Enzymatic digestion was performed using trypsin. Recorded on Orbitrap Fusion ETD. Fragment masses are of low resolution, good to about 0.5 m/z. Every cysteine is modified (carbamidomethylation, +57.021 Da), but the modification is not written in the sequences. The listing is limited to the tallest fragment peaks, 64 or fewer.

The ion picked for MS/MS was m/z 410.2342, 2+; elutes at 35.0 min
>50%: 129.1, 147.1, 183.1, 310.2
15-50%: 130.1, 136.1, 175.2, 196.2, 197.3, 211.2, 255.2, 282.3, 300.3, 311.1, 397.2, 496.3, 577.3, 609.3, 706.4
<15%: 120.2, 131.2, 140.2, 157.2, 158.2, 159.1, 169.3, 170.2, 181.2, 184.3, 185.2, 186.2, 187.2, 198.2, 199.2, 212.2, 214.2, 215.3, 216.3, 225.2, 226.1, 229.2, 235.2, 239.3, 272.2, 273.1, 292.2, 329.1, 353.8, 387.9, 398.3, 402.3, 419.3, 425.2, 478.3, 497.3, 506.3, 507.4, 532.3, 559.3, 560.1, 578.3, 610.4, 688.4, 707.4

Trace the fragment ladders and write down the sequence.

Charge 2+ and m/z 410.2342 put the neutral mass of the precursor at 818.454 Da.

We read the y series from the C-terminus, starting from water plus a proton (19.018):
y1 147.1: +128.1 = K/Q
y2 310.2: +163.1 = Y
y3 425.2: +115.0 = D
y4 496.3: +71.1 = A
y5 609.3: +113.0 = L/I
y6 706.4: +97.1 = P
Beyond the last y ion, up to the whole peptide (MH+): 113.1 = L/I

IPIADYK matches; calculated mass 818.454 Da. Note that the steps do not separate L from I or K from Q.

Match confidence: almost certain, 99%
Explained peaks: 310.2 (y2) | 183.1 (a2) | 129.1 (y1-H2O) | 147.1 (y1) | 211.2 (b2) | 496.3 (y4) | 136.1 (Y immonium) | 609.3 (y5) | 706.4 (y6) | 353.8 (y6++) | 292.2 (y2-H2O) | 497.3 (y4 iso1) | 425.2 (y3) | 610.4 (y5 iso1) | 707.4 (y6 iso1) | 688.4 (y6-H2O) | 478.3 (y4-H2O)